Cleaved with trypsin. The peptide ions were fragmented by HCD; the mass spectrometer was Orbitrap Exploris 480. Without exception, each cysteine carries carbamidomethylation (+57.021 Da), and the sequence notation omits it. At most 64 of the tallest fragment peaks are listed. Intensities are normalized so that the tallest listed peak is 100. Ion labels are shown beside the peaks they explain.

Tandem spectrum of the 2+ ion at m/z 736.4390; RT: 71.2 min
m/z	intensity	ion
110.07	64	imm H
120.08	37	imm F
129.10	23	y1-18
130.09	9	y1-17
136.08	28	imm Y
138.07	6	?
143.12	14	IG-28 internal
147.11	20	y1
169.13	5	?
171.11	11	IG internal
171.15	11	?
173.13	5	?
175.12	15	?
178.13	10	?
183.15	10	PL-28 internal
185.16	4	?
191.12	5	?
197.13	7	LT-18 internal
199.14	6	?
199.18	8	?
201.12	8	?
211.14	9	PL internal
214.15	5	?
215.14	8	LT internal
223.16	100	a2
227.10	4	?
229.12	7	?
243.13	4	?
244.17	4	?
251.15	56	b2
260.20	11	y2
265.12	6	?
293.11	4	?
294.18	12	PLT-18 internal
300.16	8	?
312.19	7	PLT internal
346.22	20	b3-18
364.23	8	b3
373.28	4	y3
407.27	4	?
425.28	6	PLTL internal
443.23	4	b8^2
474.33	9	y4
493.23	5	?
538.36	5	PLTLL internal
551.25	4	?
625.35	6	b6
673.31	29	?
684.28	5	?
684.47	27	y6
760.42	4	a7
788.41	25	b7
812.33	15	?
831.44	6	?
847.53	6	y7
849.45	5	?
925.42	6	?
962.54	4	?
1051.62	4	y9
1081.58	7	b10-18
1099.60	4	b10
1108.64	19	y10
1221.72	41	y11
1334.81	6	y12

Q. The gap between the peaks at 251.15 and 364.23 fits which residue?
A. A residue mass of 113.08, that of leucine or isoleucine (L/I), matches the observed gap of 113.08.

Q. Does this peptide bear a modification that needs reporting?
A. No.

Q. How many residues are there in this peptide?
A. The peptide is 13 residues long.

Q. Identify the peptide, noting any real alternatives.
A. HIIGGFYPLTLLK [almost certain, 99%]